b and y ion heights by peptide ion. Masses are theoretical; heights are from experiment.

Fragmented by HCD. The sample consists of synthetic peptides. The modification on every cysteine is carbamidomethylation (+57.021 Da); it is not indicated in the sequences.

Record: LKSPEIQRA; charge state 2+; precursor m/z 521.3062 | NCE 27
800.426(1.00) y7
713.394(0.55) y6
616.341(0.03) y5
487.299(0.03) y4
476.782(0.02) b8²⁺
464.764(0.14) y8²⁺
400.717(0.10) y7²⁺
374.215(0.01) y3
357.201(0.04) y6²⁺
329.218(0.17) b3
242.186(0.40) b2

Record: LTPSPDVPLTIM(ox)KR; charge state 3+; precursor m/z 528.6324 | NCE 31
1185.666(0.04) y10
1088.613(0.01) y9
973.586(0.03) y8
874.518(0.48) y7
777.465(0.04) y6
735.903(0.02) y13²⁺
685.379(0.32) y12²⁺
664.381(0.13) y5
636.853(0.25) y11²⁺
593.337(1.00) y10²⁺
563.333(0.05) y4
544.810(0.03) y9²⁺
487.297(0.16) y8²⁺
450.249(0.04) y3
437.763(0.22) y7²⁺
332.694(0.03) y5²⁺
303.214(0.01) y2
215.139(0.28) b2
175.119(0.04) y1

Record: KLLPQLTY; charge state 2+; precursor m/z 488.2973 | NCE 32
794.513(0.24) b7
734.408(0.02) y6
693.466(0.65) b6
621.324(0.29) y5
580.382(0.89) b5
397.760(0.06) b7²⁺
396.213(0.03) y3
355.270(0.78) b3
347.237(0.02) b6²⁺
290.694(0.15) b5²⁺
283.129(0.73) y2
242.186(0.12) b2
182.081(1.00) y1

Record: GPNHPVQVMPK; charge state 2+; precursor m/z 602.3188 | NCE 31
1049.556(0.04) y9
960.472(0.58) b9
935.513(0.08) y8
829.432(0.31) b8
798.454(0.53) y7
730.363(0.13) b7
701.401(0.04) y6
573.808(0.04) y10²⁺
525.282(0.03) y9²⁺
503.236(0.03) b5
480.740(0.02) b9²⁺
474.274(0.04) y4
468.260(0.13) y8²⁺
415.219(0.06) b8²⁺
406.183(0.27) b4
399.731(0.03) y7²⁺
375.206(0.18) y3
365.685(0.08) b7²⁺
269.124(0.02) b3
244.166(1.00) y2
155.081(0.04) b2
147.113(0.11) y1

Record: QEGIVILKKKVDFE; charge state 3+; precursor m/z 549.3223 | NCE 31
1119.677(0.03) y9
1006.593(0.12) y8
893.509(0.14) y7
765.414(0.19) y6
759.451(0.10) y13²⁺
694.929(0.78) y12²⁺
666.419(0.05) y11²⁺
637.319(0.08) y5
609.876(1.00) y10²⁺
560.342(0.31) y9²⁺
527.282(0.02) b5
503.800(0.20) y8²⁺
447.258(0.10) y7²⁺
410.156(0.03) y3
295.129(0.22) y2
258.108(0.05) b2
148.060(0.20) y1

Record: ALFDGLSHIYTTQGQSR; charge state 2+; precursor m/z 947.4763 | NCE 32
1562.756(0.09) y14
1447.722(0.10) b13
1390.707(0.07) y12
1277.623(0.49) y11
1190.591(0.40) y10
1117.568(0.07) b10
1053.532(0.60) y9
954.504(0.18) b9
940.448(1.00) y8
911.958(0.04) y16²⁺
855.416(0.18) y15²⁺
841.420(0.20) b8
781.882(0.09) y14²⁺
777.385(0.32) y7
724.368(0.26) y13²⁺
704.361(0.04) b7
695.857(0.02) y12²⁺
676.337(0.21) y6
639.315(0.09) y11²⁺
617.329(0.06) b6
595.799(0.09) y10²⁺
575.290(0.08) y5
504.245(0.08) b5
447.224(0.15) b4
390.210(0.02) y3
332.197(0.02) b3
262.151(0.04) y2
185.128(0.11) b2
175.119(0.06) y1

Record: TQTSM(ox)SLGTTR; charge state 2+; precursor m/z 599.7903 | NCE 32
1097.526(0.01) y10
969.467(1.00) y9
868.419(0.42) y8
781.387(0.19) y7
634.352(0.35) y6
549.266(0.02) y10²⁺
547.320(0.14) y5
485.237(0.02) y9²⁺
434.713(0.03) y8²⁺
434.236(0.36) y4
418.193(0.02) b4
391.197(0.02) y7²⁺
377.214(0.06) y3
331.161(0.12) b3
276.167(0.06) y2
230.114(0.78) b2
175.119(0.06) y1

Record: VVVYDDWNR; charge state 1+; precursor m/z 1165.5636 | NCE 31
967.427(0.03) y7
868.358(0.04) y6
705.295(0.04) y5
691.330(0.07) b6
590.268(0.73) y4
475.241(1.00) y3
298.213(0.12) b3
289.162(0.04) y2
199.144(0.14) b2
175.119(0.29) y1

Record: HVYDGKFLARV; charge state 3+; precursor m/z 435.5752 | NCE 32
905.520(0.08) y8
790.493(0.03) y7
700.341(0.06) b6
605.377(1.00) y5
572.246(0.13) b5
534.795(0.08) y9²⁺
515.225(0.21) b4
458.309(0.72) y4
424.208(0.05) b7²⁺
400.198(0.10) b3
395.750(0.07) y7²⁺
345.224(0.34) y3
274.187(0.03) y2
237.135(0.48) b2
118.086(0.34) y1

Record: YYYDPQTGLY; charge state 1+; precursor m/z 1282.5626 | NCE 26
1119.499(0.01) y9
1101.489(0.43) b9
988.405(0.15) b8
956.436(0.05) y8
931.383(0.22) b7
830.336(0.15) b6
793.373(0.13) y7
702.277(0.03) b5
678.346(1.00) y6
605.224(0.11) b4
581.293(0.02) y5
453.234(0.04) y4
327.134(0.04) b2